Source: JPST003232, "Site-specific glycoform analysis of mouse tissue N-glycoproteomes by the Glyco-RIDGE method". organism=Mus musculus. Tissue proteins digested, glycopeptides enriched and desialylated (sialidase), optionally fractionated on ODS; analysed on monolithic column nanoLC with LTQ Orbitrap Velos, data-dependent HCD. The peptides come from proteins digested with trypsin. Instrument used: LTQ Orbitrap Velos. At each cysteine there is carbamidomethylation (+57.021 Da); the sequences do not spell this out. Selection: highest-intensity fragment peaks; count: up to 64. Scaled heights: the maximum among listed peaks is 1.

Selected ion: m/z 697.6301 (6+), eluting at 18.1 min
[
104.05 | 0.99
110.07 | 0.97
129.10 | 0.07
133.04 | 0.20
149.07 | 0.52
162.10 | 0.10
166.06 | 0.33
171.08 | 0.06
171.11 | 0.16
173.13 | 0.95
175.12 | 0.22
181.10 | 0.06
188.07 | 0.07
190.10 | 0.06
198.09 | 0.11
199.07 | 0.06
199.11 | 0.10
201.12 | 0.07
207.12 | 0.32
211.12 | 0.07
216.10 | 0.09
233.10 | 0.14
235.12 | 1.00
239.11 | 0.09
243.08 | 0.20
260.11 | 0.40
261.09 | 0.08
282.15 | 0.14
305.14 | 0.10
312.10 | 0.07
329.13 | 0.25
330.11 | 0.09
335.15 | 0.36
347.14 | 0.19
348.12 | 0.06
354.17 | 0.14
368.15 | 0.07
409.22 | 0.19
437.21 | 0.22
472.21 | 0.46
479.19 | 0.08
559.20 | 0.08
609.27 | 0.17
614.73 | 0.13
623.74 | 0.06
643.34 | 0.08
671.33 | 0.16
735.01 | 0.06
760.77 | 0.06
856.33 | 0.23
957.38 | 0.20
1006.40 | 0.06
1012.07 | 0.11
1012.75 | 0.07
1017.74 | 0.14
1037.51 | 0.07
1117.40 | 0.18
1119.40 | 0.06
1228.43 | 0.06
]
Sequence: MQSLPTTHPHPHSSSRPQSHTSNQCN[Deamidated]QCTCSHHCR (very weak, 30%); else MQSLPTTHPHPHSSSRPQSHTSNQCNQ[Deamidated]CTCSHHCR (very weak, 20%); else MQSLPTTHPHPHSSSRPQSHTSN[Deamidated]QCNQCTCSHHCR (very weak, 20%); else MQSLPTTHPHPHSSSRPQ[Deamidated]SHTSNQCNQCTCSHHCR (very weak, 5%); else other (very weak, 25%)
Too few site-determining ions to place the modification firmly.
Identified fragments under the best match: 175.12: y1, 335.15: y2, 472.21: y3, 609.27: y4, 305.14: y4(2+), 856.33: y6, 957.38: y7, 479.19: y7(2+), 1117.40: y8, 559.20: y8(2+), 760.77: y11(2+), 1017.74: y25(3+), 260.11: b2, 347.14: b3, 1228.43: y9-NH3, 614.73: y9-NH3(2+), 243.08: b2-NH3, 329.13: b3-H2O, 330.11: b3-NH3, 171.11: int(PT-CO), 173.13: int(SL-CO), 181.10: int(PT-H2O), 198.09: int(QS-H2O), 199.11: int(PT), 201.12: int(SL), 207.12: int(HP-CO), 211.12: int(TH-CO), 216.10: int(QS), 235.12: int(HP), 239.11: int(TH), 437.21: int(PTTH), 671.33: int(PTTHPH), 104.05: imm. M, 110.07: imm. H, 133.04: imm. C(cam)